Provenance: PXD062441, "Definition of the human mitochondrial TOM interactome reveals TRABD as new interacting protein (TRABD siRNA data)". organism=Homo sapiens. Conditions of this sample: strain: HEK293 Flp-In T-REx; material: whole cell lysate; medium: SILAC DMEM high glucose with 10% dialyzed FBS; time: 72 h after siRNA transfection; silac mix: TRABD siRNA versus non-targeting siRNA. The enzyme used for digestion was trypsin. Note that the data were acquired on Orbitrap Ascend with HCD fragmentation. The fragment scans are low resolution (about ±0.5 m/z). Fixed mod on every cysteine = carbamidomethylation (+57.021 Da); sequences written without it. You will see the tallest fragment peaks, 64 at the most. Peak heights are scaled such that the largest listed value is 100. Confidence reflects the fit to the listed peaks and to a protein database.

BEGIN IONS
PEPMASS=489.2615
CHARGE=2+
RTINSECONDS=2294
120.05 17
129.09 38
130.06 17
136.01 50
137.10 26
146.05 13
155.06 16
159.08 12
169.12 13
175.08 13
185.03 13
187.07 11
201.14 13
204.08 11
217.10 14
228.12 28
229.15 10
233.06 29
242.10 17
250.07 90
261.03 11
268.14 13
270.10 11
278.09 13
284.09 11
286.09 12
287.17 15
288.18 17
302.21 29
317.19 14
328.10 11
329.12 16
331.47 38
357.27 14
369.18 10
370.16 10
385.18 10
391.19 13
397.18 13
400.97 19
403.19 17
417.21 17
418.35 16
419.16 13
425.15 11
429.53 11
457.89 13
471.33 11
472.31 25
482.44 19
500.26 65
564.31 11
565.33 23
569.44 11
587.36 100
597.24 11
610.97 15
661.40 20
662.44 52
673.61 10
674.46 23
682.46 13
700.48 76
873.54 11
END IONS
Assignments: 155.06 (y1), 302.21 (y2), 403.19 (y3), 500.26 (y4), 587.36 (y5), 700.48 (y6), 278.09 (b2), 391.19 (b3), 682.46 (y6-H2O), 261.03 (b2-NH3), 250.07 (a2), 120.05 (imm F), 136.01 (imm Y)
Best match: NYLSPTFK(+8)
Certainty: 0.99
Theoretical neutral mass: 976.5109 Da | Precursor mass error: -2.5 ppm | Intensity explained: 38% | Bonds covered: 6 of 7 | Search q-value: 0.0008 | Observed mass: 976.508 Da